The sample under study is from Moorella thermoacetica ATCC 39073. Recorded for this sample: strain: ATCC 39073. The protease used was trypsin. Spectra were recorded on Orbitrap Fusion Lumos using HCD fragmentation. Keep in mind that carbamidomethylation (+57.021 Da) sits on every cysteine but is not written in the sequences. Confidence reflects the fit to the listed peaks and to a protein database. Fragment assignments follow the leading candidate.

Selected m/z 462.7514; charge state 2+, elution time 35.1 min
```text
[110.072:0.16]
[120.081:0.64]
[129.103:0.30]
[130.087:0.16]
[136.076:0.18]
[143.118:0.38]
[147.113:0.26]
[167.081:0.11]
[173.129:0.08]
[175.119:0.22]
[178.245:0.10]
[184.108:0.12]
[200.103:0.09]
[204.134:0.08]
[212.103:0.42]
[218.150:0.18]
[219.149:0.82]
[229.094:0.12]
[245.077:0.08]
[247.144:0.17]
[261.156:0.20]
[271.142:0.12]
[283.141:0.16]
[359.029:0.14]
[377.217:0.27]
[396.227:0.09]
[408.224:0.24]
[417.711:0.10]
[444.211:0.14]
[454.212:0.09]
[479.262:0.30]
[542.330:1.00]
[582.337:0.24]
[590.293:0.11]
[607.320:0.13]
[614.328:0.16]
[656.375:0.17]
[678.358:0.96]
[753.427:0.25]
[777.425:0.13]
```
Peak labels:
147.113 → y1
204.134 → y2
261.156 → y3
408.224 → y4
479.262 → y5
607.320 → y6
678.358 → y7
777.425 → y8
247.144 → b2
129.103 → y1-H2O
130.087 → y1-NH3
590.293 → y6-NH3
219.149 → a2
200.103 → int. AQ
271.142 → int. AQA
120.081 → F immonium
Suggested sequence: FVAQAFGGK
Estimated probability: 99%
Next best: none in contention
Precursor error: +1.9 ppm; Residues whose order the peaks leave open: none